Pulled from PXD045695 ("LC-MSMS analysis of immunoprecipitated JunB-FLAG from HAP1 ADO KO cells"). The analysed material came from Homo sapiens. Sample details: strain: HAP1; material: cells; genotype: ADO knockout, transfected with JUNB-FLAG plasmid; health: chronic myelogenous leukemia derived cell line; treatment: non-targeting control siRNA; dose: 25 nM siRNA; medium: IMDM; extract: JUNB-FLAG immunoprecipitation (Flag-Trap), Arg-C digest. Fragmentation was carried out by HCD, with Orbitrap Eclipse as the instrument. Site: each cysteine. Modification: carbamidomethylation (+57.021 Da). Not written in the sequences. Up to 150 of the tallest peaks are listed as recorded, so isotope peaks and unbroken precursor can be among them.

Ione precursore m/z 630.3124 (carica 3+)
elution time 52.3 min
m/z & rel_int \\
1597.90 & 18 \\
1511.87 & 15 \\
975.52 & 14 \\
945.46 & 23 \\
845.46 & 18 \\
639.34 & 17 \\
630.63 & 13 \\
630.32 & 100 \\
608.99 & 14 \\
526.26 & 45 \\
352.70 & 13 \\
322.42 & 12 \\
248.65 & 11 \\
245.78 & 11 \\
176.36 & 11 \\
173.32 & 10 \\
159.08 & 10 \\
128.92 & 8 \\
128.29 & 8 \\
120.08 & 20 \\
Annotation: y4 at 526.26, y5 at 639.34, b7 at 845.46
Match: GNYRQLLEEM[+15.9949]LTSYR
Estimated confidence: tentative, 60%
Runners-up: something unlisted [tentative, 40%]